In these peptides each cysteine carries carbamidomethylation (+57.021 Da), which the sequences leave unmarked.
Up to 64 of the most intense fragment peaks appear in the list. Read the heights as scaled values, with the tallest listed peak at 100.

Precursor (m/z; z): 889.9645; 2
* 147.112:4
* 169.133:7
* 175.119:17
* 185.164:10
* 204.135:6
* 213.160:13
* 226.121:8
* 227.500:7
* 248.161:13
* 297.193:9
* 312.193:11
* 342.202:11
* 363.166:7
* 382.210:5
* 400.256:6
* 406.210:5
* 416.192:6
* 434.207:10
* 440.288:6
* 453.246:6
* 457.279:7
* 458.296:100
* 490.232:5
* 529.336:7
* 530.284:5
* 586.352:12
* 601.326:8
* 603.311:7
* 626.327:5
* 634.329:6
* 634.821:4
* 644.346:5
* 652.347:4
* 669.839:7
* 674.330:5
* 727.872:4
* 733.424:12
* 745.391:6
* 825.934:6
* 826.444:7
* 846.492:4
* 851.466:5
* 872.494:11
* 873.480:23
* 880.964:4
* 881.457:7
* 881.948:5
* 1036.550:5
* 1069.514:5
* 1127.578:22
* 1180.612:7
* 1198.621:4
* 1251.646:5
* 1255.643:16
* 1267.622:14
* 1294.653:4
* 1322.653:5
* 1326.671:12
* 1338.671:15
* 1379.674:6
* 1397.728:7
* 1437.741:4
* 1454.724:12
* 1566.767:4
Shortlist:
1. VLEVASGSGQHIAHFAR, 0.99
Theoretical neutral mass: 1777.9224 Da | Precursor error: -4.4 ppm | Share of listed intensity explained: 24% | Bond coverage: 10 of 16 | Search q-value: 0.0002 | Source protein: Methyltransferase-like 26 (METTL26, Q32KX8) | Residues: 31-47
Ion assignments: 175.119 y1+ | 185.164 a2+ | 213.160 b2+ | 342.202 b3+ | 530.284 y4+ | 601.326 y5+ | 634.329 y12++ | 669.839 y13++ | 851.466 y7+ | 880.964 p-H2O++ | 881.457 p-NH3++ | 1036.550 y9+ | 1180.612 y11+ | 1267.622 y12+ | 1338.671 y13+ | 1437.741 y14+ | 1566.767 y15+

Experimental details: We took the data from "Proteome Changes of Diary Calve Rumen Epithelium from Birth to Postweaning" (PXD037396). Species sampled: Bos taurus. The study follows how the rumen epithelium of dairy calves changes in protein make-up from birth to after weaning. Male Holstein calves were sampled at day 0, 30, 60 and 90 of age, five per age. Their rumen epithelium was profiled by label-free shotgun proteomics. Sample details: strain: Holstein; material: rumen epithelium. Protease used: trypsin. Measured on Q Exactive HF (HCD).